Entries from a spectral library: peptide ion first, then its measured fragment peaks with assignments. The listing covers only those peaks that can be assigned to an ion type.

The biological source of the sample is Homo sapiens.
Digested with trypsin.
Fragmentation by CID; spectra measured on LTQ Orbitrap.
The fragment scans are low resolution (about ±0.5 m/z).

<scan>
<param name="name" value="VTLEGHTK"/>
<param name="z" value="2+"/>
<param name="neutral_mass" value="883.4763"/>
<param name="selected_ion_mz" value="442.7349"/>
<peaks>
  <ion moz="147.28" i="0.03" annotation="y1"/>
  <ion moz="173.16" i="0.13" annotation="a2"/>
  <ion moz="183.15" i="0.07" annotation="b2-H2O"/>
  <ion moz="201.04" i="0.21" annotation="b2"/>
  <ion moz="248.28" i="0.06" annotation="y2"/>
  <ion moz="296.40" i="0.21" annotation="b3-H2O"/>
  <ion moz="314.21" i="0.03" annotation="b3"/>
  <ion moz="333.84" i="0.12" annotation="y6-H2O++"/>
  <ion moz="342.88" i="0.25" annotation="y6++"/>
  <ion moz="385.15" i="0.13" annotation="y3"/>
  <ion moz="393.29" i="0.44" annotation="y7++"/>
  <ion moz="553.34" i="0.05" annotation="y5-H2O"/>
  <ion moz="571.40" i="0.41" annotation="y5"/>
  <ion moz="637.50" i="0.05" annotation="b6"/>
  <ion moz="666.39" i="0.17" annotation="y6-H2O"/>
  <ion moz="684.50" i="1.00" annotation="y6"/>
  <ion moz="685.59" i="0.04" annotation="y6 M+1"/>
  <ion moz="785.49" i="0.20" annotation="y7"/>
</peaks>
</scan>
Match confidence: very high, 99%